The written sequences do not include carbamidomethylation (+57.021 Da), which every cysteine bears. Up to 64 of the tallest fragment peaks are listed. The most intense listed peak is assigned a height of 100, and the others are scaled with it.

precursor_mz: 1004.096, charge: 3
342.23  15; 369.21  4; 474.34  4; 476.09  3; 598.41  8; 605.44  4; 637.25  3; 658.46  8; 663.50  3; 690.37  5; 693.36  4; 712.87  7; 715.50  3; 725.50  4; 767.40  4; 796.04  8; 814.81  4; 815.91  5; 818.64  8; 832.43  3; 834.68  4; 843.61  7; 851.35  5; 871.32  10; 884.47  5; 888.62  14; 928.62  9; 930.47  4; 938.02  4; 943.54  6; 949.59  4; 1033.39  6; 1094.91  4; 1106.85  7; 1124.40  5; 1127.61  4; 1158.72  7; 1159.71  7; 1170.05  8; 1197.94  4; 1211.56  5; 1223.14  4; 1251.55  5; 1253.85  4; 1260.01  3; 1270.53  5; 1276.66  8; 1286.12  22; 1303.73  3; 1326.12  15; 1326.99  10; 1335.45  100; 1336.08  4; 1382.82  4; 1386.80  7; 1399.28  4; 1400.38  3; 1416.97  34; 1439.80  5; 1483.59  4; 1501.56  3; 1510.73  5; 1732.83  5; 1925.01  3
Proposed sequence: GSKENLLWCATSYNYDQDHTWVYC - 90%
Modifications: only the fixed ones | Chemical formula: C133H184N34O43S2 | Intensity explained: 44% | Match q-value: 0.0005 | Source protein: Epididymal sperm-binding protein 1 (ELSPBP1, Q7YR83) | Location: 200-223 | Neutral mass: 3009.266 Da | Order not fixed by the main ion series: G1-W8, C9-A10, T11-S12, Y15-V22
Identified fragments:
342.23  15 y2; 369.21  4 n/a; 474.34  4 n/a; 476.09  3 n/a; 598.41  8 n/a; 605.44  4 n/a; 637.25  3 n/a; 658.46  8 n/a; 663.50  3 n/a; 690.37  5 n/a; 693.36  4 n/a; 712.87  7 n/a; 715.50  3 n/a; 725.50  4 b7-NH3; 767.40  4 n/a; 796.04  8 n/a; 814.81  4 n/a; 815.91  5 n/a; 818.64  8 n/a; 832.43  3 y12(2+); 834.68  4 n/a; 843.61  7 n/a; 851.35  5 n/a; 871.32  10 n/a; 884.47  5 n/a; 888.62  14 n/a; 928.62  9 b8; 930.47  4 n/a; 938.02  4 n/a; 943.54  6 n/a; 949.59  4 n/a; 1033.39  6 n/a; 1094.91  4 n/a; 1106.85  7 n/a; 1124.40  5 n/a; 1127.61  4 n/a; 1158.72  7 n/a; 1159.71  7 b10; 1170.05  8 n/a; 1197.94  4 n/a; 1211.56  5 n/a; 1223.14  4 n/a; 1251.55  5 n/a; 1253.85  4 n/a; 1260.01  3 n/a; 1270.53  5 n/a; 1276.66  8 b21-H2O(2+); 1286.12  22 n/a; 1303.73  3 n/a; 1326.12  15 b22-H2O(2+); 1326.99  10 n/a; 1335.45  100 b22(2+); 1336.08  4 n/a; 1382.82  4 n/a; 1386.80  7 y10; 1399.28  4 n/a; 1400.38  3 n/a; 1416.97  34 b23(2+); 1439.80  5 n/a; 1483.59  4 y11-NH3; 1501.56  3 n/a; 1510.73  5 b13; 1732.83  5 y13-H2O; 1925.01  3 n/a

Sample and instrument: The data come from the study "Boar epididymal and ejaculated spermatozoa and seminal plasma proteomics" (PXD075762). Organism(s): Sus scrofa domesticus. Experimental condition: strain: Pietrain; material: epididymal spermatozoa; health: mature fertile; fraction: gel band 14; extract: SDS extraction, SDS-PAGE in-gel tryptic digest. The sample was digested using trypsin. Instrument: LTQ Orbitrap Velos; fragmentation: CID. Fragment tolerance: 0.5 m/z.